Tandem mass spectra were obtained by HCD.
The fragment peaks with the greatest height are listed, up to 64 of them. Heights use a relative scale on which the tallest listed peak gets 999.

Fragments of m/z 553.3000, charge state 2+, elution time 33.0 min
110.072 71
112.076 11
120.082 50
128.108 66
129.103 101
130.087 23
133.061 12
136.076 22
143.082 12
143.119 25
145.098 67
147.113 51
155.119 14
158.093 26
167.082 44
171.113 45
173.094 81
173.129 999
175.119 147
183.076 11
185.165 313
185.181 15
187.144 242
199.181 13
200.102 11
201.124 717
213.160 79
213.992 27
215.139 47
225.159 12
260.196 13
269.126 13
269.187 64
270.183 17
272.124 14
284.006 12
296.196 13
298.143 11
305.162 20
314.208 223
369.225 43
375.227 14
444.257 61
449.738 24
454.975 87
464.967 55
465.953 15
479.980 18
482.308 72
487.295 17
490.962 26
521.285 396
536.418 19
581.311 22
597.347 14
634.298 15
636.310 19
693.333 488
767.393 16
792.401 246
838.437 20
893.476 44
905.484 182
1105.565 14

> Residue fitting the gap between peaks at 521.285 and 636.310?
Gap: 115.025 | Match: aspartate (D) | Residue mass: 115.027

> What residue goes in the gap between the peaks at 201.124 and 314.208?
Observed 113.084, residue mass 113.084, matched to leucine or isoleucine (L/I).

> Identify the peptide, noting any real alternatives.
TVLVGDAQFR (prob. 90%)

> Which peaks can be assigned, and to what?
a2 173.129, b2 201.124, y6 693.333, y4 521.285, int VL-CO 185.165, y7 792.401, b3 314.208, y8 905.484, y1 175.119, int VL 213.160, imm. F 120.082, y1-NH3 158.093, y2-NH3 305.162, y5 636.310, int LVG 270.183, b8-NH3 767.393, int VGD 272.124, b3-H2O 296.196, int AQ 200.102

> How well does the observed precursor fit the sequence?
Against the calculated m/z of 553.3037, the error is -6.6 ppm.

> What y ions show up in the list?
y1, y4, y5, y6, y7 and y8.